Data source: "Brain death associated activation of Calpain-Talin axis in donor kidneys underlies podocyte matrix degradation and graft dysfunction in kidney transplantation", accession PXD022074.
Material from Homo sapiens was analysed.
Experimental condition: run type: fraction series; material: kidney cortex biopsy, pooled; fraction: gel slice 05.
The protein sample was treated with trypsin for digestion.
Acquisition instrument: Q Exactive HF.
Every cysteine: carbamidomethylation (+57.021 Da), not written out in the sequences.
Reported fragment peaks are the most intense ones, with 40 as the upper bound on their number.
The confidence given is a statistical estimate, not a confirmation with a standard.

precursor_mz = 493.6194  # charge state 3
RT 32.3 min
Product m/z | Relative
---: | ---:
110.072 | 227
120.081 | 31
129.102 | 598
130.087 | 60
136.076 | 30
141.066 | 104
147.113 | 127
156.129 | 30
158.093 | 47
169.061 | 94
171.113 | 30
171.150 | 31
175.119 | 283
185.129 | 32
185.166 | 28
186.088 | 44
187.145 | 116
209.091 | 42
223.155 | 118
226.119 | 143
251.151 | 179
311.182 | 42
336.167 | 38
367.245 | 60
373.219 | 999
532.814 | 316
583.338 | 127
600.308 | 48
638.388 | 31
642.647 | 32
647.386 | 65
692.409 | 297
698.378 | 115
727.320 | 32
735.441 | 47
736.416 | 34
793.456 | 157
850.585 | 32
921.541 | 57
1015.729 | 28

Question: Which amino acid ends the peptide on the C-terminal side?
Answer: R = arginine.

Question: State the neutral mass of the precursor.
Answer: 1477.836 Da, found by subtracting 1.00728 from the m/z and multiplying the difference by 3.

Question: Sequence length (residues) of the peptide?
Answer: 13 residues in total.

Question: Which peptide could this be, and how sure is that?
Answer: ANKTPLRPLDPTR
Estimated probability: 0.99

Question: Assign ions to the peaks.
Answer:
- 158.093: a2
- 169.061: b2-NH3
- 175.119: y1
- 186.088: b2
- 367.245: internal PLR
- 373.219: y3
- 532.814: y9++
- 583.338: y10++
- 647.386: y11++
- 692.409: internal PLRPLD
- 698.378: y6